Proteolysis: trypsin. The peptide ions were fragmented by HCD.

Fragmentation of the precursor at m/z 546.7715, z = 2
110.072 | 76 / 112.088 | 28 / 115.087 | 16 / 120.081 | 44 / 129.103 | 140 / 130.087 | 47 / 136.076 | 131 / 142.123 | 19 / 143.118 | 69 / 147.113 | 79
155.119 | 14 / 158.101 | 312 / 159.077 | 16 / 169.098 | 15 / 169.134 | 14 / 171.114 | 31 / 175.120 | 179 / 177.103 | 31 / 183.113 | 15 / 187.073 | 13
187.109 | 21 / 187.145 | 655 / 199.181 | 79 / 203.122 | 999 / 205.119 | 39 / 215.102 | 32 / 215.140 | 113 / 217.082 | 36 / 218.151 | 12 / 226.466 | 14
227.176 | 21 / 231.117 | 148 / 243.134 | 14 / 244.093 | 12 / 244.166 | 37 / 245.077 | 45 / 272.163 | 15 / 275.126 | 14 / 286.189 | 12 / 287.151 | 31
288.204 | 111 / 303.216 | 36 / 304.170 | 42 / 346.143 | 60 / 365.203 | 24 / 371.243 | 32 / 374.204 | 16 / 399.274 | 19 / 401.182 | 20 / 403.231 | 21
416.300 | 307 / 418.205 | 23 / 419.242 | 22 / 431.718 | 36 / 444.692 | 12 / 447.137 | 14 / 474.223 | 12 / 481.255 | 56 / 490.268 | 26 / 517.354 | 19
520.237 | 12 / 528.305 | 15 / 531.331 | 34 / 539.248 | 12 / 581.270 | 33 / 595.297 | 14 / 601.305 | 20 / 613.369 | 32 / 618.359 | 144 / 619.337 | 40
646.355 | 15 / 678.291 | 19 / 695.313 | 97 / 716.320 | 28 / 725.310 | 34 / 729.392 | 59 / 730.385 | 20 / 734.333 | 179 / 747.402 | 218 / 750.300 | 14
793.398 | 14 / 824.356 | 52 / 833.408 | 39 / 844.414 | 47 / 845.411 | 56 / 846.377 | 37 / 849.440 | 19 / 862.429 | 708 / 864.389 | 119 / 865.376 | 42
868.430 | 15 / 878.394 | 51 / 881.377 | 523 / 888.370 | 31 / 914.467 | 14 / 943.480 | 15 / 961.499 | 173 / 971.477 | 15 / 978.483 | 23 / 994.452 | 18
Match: MVDESDLRK
Certainty: near certain
Other candidates: -
Molecular formula: C44H77N13O17S
Backbone bonds with an ion: 8 of 8
Order taken from the database: none
Explained peaks:
ion	m/z
immonium R-NH3	112.088
y1-H2O	129.103
y1-NH3	130.087
y1	147.113
internal-VD-CO	187.109
a2	203.122
internal-VD	215.102
internal-ES	217.082
b2	231.117
internal-DE	245.077
y2-NH3	286.189
y2	303.216
b3	346.143
y6-H2O++	365.203
y6++	374.204
y3-NH3	399.274
y3	416.300
y7++	431.718
internal-DESD	447.137
y8++	481.255
y4	531.331
y5	618.359
y6-H2O	729.392
y6	747.402
y7-H2O	844.414
y7-NH3	845.411
y7	862.429
y8-H2O	943.480
y8	961.499